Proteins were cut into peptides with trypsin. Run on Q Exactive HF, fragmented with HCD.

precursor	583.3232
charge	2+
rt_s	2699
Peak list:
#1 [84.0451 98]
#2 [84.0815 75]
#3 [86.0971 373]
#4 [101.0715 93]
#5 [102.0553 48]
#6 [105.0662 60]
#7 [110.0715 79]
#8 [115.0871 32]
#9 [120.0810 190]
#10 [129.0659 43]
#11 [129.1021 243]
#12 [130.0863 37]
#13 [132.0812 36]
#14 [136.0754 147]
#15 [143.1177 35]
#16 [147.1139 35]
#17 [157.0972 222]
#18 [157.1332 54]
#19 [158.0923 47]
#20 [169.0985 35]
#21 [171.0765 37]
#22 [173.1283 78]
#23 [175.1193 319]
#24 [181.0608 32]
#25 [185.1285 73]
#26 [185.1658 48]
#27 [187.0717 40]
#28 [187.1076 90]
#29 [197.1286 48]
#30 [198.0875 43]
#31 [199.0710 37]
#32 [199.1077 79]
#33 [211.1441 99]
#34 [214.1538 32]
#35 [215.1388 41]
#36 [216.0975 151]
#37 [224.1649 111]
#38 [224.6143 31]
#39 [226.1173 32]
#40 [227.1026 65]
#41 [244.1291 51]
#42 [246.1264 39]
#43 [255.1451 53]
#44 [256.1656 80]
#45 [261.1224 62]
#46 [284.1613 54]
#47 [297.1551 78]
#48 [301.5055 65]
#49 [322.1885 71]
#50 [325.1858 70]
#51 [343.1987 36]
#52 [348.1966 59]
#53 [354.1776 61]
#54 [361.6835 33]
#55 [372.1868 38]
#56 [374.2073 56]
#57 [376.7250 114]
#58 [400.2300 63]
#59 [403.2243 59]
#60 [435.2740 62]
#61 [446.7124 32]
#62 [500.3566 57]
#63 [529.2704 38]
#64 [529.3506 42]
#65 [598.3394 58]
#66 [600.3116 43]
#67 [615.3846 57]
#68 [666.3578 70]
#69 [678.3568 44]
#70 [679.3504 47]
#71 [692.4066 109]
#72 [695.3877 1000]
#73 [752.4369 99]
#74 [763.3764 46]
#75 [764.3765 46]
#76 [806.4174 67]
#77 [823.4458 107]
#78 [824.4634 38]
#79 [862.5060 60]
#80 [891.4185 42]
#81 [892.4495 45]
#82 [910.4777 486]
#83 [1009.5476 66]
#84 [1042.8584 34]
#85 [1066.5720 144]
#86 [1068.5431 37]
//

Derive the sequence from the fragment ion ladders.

For the precursor at m/z 583.3232 in charge state 2+, the neutral mass is 1164.632 Da.

The y-ion series, read from the C-terminus, with a start of 19.018 (water plus a proton):
y1 175.1193: +156.1015 = R
y2 322.1885: +147.0692 = F
y3 435.2740: +113.0855 = L/I
y4 598.3394: +163.0654 = Y
y5 695.3877: +97.0483 = P
y6 823.4458: +128.0581 = Q
y7 910.4777: +87.0319 = S
y8 1009.5476: +99.0699 = V
y9 1066.5720: +57.0244 = G
Beyond the last y ion, up to the whole peptide (MH+): 99.07 = V

b series, N-terminal residue first, counted from a proton (1.007):
b? 157.0972: +156.0899 = a gap, perhaps R, or G + V
b? 256.1656: +99.0684 = V
b? 343.1987: +87.0331 = S

Matched peptide: VGVSQPYLFR. Calculated mass: 1164.629 Da. The steps do not tell L from I, so the letters chosen there are not shown by the ladders.

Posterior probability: 99%
Interpreted peaks:
- 84.0451: imm Q-17
- 86.0971: imm L/I
- 101.0715: imm Q
- 120.0810: imm F
- 129.1021: a2
- 136.0754: imm Y
- 157.0972: b2
- 158.0923: y1-17
- 169.0985: int. VS-18
- 175.1193: y1
- 187.1076: int. VS
- 198.0875: int. SQ-18
- 216.0975: int. SQ
- 226.1173: int. QP
- 244.1291: int. GVS
- 256.1656: b3
- 261.1224: int. PY
- 322.1885: y2
- 325.1858: b4-18
- 343.1987: b4
- 348.1966: y5^2
- 372.1868: int. GVSQ
- 374.2073: int. PYL
- 435.2740: y3
- 598.3394: y4
- 678.3568: y5-17
- 695.3877: y5
- 806.4174: y6-17
- 823.4458: y6
- 910.4777: y7
- 1009.5476: y8
- 1066.5720: y9
Likely interfering peptide: AIILSGGPSSVYAEGAPR [z=3] - b2 185.1285, y4 400.2300, y5 529.2704, y6 600.3116, y7 763.3764